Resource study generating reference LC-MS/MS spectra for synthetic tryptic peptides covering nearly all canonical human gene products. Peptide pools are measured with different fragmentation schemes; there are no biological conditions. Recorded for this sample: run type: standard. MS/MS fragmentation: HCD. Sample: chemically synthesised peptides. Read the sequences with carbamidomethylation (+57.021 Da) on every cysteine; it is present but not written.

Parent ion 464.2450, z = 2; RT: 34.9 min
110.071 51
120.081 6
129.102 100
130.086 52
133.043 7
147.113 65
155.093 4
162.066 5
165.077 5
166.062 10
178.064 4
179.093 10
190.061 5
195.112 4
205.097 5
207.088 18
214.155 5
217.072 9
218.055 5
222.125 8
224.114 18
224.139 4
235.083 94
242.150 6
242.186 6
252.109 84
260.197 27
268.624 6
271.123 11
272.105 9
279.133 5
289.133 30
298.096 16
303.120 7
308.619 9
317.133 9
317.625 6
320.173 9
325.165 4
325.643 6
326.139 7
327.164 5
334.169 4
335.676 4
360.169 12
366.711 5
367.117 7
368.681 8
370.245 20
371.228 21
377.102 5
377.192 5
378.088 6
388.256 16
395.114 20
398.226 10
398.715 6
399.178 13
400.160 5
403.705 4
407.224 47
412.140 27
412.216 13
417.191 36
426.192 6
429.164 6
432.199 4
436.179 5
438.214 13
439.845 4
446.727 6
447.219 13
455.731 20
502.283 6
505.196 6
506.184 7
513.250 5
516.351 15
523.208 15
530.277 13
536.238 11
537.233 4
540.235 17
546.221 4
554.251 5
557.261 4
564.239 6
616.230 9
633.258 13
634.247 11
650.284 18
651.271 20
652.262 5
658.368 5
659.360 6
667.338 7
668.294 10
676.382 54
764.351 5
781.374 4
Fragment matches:
- y1, 147.113
- y2, 260.197
- y3, 388.256
- y4, 516.351
- y5, 676.382
- y6(2+), 407.224
- b2, 252.109
- b3, 412.140
- b4, 540.235
- b5, 668.294
- b6, 781.374
- y1-18, 129.102
- y1-17, 130.086
- y2-18, 242.186
- y3-18, 370.245
- y3-17, 371.228
- y5-17, 659.360
- y6-17(2+), 398.715
- b2-17, 235.083
- b3-17, 395.114
- b4-17, 523.208
- b5-18, 650.284
- b5-17, 651.271
- b5-18(2+), 325.643
- b5-17(2+), 326.139
- b6-17, 764.351
- a2, 224.114
- parent-17(2+), 455.731
- int(QL-28), 214.155
- int(QL), 242.150
- int(CK), 289.133
- int(HC), 298.096
- int(CKQ), 417.191
- int(HCK), 426.192
- int(CKQL), 530.277
- int(HCKQ), 554.251
- imm(H), 110.071
- imm(C(cam)), 133.043
Peptide candidates:
  NHCKQLK	99%
Mods: only the fixed ones; Molecular formula: C38H66N14O11S; Calculated monoisotopic mass: 926.4756 Da; Error: -0.2 ppm; Residues whose order the peaks leave open: none